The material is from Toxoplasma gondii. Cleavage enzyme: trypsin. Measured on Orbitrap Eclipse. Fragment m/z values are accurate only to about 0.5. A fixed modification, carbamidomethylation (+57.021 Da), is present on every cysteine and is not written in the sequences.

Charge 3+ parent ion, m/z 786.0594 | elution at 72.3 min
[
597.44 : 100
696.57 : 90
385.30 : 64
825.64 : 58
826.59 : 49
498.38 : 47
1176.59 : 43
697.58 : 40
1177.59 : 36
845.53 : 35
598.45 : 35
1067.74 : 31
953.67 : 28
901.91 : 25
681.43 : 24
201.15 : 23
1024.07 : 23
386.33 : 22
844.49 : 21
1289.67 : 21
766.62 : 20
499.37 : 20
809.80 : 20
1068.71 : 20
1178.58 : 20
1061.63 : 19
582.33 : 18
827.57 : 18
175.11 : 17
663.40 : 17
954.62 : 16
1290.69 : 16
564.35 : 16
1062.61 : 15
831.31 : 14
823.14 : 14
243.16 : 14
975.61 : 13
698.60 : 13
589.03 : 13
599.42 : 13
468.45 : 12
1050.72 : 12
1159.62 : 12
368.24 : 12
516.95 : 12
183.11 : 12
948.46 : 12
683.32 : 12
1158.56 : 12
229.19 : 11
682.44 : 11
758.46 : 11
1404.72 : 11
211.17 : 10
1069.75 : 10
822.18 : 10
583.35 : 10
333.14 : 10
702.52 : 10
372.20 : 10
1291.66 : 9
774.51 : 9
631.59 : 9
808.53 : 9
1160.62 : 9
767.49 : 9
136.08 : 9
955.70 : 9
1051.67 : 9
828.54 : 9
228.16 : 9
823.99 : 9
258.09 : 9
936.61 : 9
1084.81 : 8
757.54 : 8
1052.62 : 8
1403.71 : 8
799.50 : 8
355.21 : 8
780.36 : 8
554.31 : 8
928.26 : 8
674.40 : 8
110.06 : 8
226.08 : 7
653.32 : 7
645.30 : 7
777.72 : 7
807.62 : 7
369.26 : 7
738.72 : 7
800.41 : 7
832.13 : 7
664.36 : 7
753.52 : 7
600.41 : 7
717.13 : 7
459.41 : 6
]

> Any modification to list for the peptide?
The answer is no.

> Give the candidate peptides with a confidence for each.
EVSEHVYGCDINQEVVLPLR (very strong, 99%)

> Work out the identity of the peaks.
m/z 597.44: y5
m/z 696.57: y6
m/z 385.30: y3
m/z 825.64: y7
m/z 498.38: y4
m/z 1176.59: b10
m/z 697.58: y6 iso1
m/z 1177.59: b10 iso1
m/z 598.45: y5 iso1
m/z 1067.74: y9
m/z 953.67: y8
m/z 681.43: b6
m/z 201.15: a2
m/z 386.33: y3 iso1
m/z 844.49: b7
m/z 1289.67: b11
m/z 766.62: b13²⁺
m/z 499.37: y4 iso1
m/z 1068.71: y9 iso1
m/z 1061.63: b9
m/z 582.33: b5
m/z 175.11: y1
m/z 663.40: b6-H2O
m/z 954.62: y8 iso1
m/z 1290.69: b11 iso1
m/z 564.35: b5-H2O
m/z 1062.61: b9 iso1
m/z 589.03: b10²⁺
m/z 1050.72: y9-NH3
m/z 1158.56: b10-H2O
m/z 229.19: b2
m/z 682.44: b6 iso1
m/z 211.17: b2-H2O
m/z 822.18: b14-H2O²⁺
m/z 702.52: b12²⁺
m/z 136.08: imm Y
m/z 1051.67: y9-NH3 iso1
m/z 936.61: y8-NH3
m/z 1403.71: b12
m/z 780.36: precursor-H2O³⁺
m/z 554.31: a5
m/z 110.06: imm H
m/z 645.30: b11²⁺
m/z 807.62: y7-H2O
m/z 664.36: b6-H2O iso1

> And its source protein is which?
Uncharacterized protein (TGME49_234270, S8GEH3), residues 1678 to 1697.

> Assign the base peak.
m/z 597.44 is labelled y5, which refers to the last 5 residues (VLPLR), charge 1+.